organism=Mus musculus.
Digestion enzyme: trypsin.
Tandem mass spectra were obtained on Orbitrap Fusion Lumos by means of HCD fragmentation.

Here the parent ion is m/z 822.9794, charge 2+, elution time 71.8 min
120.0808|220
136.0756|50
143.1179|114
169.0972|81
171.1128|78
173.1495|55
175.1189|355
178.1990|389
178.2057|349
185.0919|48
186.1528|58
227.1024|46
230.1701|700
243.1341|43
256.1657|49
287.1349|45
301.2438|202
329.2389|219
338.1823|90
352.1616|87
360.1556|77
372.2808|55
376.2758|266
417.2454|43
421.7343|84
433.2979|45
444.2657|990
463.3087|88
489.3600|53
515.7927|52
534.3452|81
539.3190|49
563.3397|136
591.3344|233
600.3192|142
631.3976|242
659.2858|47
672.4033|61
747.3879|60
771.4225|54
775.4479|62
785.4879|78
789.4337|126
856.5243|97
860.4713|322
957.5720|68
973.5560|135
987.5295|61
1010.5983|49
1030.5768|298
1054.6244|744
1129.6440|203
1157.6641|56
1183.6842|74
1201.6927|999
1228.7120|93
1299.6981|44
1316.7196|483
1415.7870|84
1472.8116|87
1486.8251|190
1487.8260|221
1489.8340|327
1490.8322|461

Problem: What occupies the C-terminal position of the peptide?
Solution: R (arginine).

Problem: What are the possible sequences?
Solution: (+229.16)-VDFPTAIGVVLER [high]

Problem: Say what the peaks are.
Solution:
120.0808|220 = imm(F)
136.0756|50 = none
143.1179|114 = int(IG-CO)
169.0972|81 = none
171.1128|78 = int(IG)
173.1495|55 = none
175.1189|355 = y1
178.1990|389 = none
178.2057|349 = none
185.0919|48 = none
186.1528|58 = none
227.1024|46 = none
230.1701|700 = cleaved tag
243.1341|43 = int(LE)
256.1657|49 = int(GVV)
287.1349|45 = y2-NH3
301.2438|202 = a1
329.2389|219 = b1
338.1823|90 = none
352.1616|87 = none
360.1556|77 = int(DFP)
372.2808|55 = none
376.2758|266 = none
417.2454|43 = y3
421.7343|84 = none
433.2979|45 = none
444.2657|990 = b2
463.3087|88 = none
489.3600|53 = none
515.7927|52 = none
534.3452|81 = none
539.3190|49 = int(PTAIGV)
563.3397|136 = a3
591.3344|233 = b3
600.3192|142 = none
631.3976|242 = none
659.2858|47 = none
672.4033|61 = y6
747.3879|60 = none
771.4225|54 = b5-H2O
775.4479|62 = none
785.4879|78 = y7
789.4337|126 = b5
856.5243|97 = y8
860.4713|322 = b6
957.5720|68 = y9
973.5560|135 = b7
987.5295|61 = none
1010.5983|49 = none
1030.5768|298 = b8
1054.6244|744 = y10
1129.6440|203 = b9
1157.6641|56 = none
1183.6842|74 = y11-H2O
1201.6927|999 = y11
1228.7120|93 = b10
1299.6981|44 = y12-NH3
1316.7196|483 = y12
1415.7870|84 = none
1472.8116|87 = none
1486.8251|190 = none
1487.8260|221 = none
1489.8340|327 = none
1490.8322|461 = none

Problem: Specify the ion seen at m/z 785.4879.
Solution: m/z 785.4879 represents y7, namely the last 7 residues (IGVVLER), charge 1+.

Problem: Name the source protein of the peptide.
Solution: Actin-like protein 6A (Actl6a, Q9Z2N8), residues 35 to 47.

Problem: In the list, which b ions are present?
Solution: b1, b2, b3, b5, b6, b7, b8, b9 and b10.

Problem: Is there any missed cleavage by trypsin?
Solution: None present.